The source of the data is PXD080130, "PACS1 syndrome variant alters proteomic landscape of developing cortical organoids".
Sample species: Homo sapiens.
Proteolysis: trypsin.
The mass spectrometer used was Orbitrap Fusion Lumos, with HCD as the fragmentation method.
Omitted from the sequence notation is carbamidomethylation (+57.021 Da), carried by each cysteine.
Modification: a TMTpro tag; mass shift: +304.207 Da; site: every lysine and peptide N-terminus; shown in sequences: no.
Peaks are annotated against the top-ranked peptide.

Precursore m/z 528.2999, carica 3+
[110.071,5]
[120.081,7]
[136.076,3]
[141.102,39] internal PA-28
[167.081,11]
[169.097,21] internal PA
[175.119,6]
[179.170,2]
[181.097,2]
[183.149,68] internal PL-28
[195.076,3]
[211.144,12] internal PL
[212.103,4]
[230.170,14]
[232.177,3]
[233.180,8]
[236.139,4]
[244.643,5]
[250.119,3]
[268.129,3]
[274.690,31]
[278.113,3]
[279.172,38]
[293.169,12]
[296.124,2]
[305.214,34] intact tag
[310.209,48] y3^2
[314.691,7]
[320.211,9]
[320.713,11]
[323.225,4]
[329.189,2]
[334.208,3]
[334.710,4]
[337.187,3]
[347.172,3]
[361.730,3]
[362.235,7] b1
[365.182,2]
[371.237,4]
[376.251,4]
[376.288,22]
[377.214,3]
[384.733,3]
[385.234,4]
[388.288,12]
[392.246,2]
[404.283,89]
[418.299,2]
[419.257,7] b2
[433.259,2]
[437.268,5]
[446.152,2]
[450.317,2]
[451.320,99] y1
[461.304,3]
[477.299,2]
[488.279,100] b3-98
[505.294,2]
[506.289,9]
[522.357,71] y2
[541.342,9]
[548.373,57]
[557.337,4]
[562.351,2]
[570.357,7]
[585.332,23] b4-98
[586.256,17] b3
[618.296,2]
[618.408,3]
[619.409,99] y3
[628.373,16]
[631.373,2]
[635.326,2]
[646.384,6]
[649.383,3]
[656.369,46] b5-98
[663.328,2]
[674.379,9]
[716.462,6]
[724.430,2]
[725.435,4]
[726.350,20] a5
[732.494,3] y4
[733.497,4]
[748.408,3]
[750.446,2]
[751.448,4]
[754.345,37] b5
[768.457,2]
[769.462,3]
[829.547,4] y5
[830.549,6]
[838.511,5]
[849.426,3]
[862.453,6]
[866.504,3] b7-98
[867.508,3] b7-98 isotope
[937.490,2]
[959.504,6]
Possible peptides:
#1 GGS[Phospho]PAPLPAK, near certain
Chemical formula: C56[13C]14H118N13[15N]4O21P | Monoisotopic mass: 1581.8777 Da | Mass error: +0.1 ppm | Matched intensity: 57% | Protein match: BRD4-interacting chromatin-remodeling complex-associated protein (BICRA, Q9NZM4) | Species: Homo sapiens | Residues whose order the peaks leave open: P4-A5